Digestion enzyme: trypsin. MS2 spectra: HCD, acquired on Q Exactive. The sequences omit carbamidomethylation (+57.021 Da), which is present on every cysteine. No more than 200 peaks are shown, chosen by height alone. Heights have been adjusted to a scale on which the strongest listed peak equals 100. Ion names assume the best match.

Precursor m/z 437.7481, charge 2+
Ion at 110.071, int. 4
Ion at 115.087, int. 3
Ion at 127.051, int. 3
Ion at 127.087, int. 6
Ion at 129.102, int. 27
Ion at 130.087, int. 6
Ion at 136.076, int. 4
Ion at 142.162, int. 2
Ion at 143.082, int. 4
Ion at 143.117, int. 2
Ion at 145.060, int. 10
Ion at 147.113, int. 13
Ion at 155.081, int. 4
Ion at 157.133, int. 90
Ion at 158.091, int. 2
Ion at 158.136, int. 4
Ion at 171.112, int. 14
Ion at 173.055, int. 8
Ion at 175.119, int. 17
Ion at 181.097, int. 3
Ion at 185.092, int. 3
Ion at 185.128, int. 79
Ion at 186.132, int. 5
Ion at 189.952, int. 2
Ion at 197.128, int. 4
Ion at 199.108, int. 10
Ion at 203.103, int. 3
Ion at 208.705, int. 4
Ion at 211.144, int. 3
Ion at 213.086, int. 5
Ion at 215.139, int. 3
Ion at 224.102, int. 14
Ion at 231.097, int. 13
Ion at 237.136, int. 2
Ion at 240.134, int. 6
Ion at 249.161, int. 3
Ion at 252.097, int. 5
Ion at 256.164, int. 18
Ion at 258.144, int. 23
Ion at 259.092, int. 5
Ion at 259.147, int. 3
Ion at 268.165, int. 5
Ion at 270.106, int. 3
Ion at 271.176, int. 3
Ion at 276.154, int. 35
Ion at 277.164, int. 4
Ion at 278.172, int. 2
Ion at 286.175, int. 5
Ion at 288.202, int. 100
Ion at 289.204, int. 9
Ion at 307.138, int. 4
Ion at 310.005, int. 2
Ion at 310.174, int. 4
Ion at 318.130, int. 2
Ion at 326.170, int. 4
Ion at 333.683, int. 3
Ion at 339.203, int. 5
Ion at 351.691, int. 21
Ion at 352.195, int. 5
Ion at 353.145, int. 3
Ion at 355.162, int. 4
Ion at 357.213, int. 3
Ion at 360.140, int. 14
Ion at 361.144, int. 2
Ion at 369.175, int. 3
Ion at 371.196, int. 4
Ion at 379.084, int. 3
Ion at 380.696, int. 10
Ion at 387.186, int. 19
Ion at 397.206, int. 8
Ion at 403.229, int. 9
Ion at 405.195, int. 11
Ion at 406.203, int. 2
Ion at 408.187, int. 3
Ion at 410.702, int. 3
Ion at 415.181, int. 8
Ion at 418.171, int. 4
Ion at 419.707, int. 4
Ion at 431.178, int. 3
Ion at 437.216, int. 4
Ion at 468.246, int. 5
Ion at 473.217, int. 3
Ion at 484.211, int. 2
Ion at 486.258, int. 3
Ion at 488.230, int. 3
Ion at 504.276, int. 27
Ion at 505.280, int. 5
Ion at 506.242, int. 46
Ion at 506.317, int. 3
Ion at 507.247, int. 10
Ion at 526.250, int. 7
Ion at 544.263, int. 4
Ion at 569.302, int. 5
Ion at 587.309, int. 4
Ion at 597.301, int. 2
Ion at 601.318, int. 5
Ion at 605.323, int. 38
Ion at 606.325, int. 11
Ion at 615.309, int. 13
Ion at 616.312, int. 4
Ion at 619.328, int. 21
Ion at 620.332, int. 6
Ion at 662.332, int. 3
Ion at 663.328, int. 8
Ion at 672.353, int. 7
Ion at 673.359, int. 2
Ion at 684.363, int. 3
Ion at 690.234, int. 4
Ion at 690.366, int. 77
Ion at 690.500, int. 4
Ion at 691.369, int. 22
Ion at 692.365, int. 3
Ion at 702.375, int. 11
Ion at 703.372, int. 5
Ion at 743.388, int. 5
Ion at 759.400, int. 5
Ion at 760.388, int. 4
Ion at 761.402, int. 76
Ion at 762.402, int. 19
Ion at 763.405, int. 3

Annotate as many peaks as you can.
147.113 = y1, 276.154 = y2, 405.195 = y3, 506.242 = y4, 619.328 = y5, 690.366 = y6, 761.402 = y7, 185.128 = b2, 256.164 = b3, 129.102 = y1-H2O, 130.087 = y1-NH3, 258.144 = y2-H2O, 387.186 = y3-H2O, 488.230 = y4-H2O, 601.318 = y5-H2O, 672.353 = y6-H2O, 743.388 = y7-H2O, 157.133 = a2, 115.087 = internal AA-CO, 143.082 = internal AA, 197.128 = internal LT-H2O, 203.103 = internal TE-CO, 213.086 = internal TE-H2O, 215.139 = internal LT, 231.097 = internal TE, 259.092 = internal EE, 268.165 = internal ALT-H2O, 286.175 = internal ALT, 357.213 = internal AALT, 360.140 = internal TEE, 158.136 = a2 isotope, 186.132 = b2 isotope, 259.147 = y2-H2O isotope, 361.144 = internal TEE isotope, 507.247 = y4 isotope, 620.332 = y5 isotope, 673.359 = y6-H2O isotope, 691.369 = y6 isotope, 762.402 = y7 isotope, 763.405 = y7 2nd isotope

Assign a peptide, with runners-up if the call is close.
IAALTEEK
Confidence: 99%

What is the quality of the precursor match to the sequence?
Using the theoretical m/z of 437.7477, one obtains an error of +1.0 ppm.